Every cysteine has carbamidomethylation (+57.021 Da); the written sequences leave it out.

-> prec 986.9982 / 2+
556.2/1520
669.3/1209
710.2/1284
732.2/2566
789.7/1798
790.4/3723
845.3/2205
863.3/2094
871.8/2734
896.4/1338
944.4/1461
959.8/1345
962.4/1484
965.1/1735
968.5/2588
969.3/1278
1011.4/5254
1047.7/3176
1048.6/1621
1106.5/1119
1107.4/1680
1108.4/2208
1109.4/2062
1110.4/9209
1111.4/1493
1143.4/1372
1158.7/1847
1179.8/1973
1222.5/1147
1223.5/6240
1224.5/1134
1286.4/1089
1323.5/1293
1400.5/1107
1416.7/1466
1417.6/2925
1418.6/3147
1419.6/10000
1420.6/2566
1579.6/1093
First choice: ETYCPVIVDNLIQLCK(+8.01)
Chance of being right: 0.99
Close rivals: n/a
Modifications: a heavy SILAC label on K16
Formula: C80[13C]6H141N19[15N]2O27S2
Calculated mass: 1971.9889 Da
Matched intensity: 68%
From protein: Large ribosomal subunit protein mL37 (MRPL37, Q9BZE1)
Location: 174-189
Precursor neutral mass: 1971.982 Da
Peak annotations: 556.2 -> y4+; 669.3 -> y5+; 732.2 -> b6-H2O+; 790.4 -> y13++; 845.3 -> b7-H2O+; 863.3 -> b7+; 871.8 -> y14++; 896.4 -> y7+; 944.4 -> b8-H2O+; 962.4 -> b8+; 1011.4 -> y8+; 1110.4 -> y9+; 1111.4 -> y9+ isotope; 1223.5 -> y10+; 1224.5 -> y10+ isotope; 1286.4 -> b11-H2O+; 1400.5 -> b12-NH3+; 1417.6 -> b12+; 1418.6 -> b12+ isotope; 1419.6 -> y12+; 1420.6 -> y12+ isotope; 1579.6 -> y13+

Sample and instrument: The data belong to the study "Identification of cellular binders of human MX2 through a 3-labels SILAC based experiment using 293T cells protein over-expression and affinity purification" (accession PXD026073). Organism(s): Homo sapiens. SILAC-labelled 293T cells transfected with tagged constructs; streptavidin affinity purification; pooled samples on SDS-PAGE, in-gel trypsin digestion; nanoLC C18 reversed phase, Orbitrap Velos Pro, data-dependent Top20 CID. Experimental condition: strain: 293T; material: cell lysate; extract: streptavidin affinity purification. Peptides were produced with trypsin as the protease. The instrument in this experiment was LTQ Orbitrap Velos. Expect fragment mass errors of up to 0.5 m/z.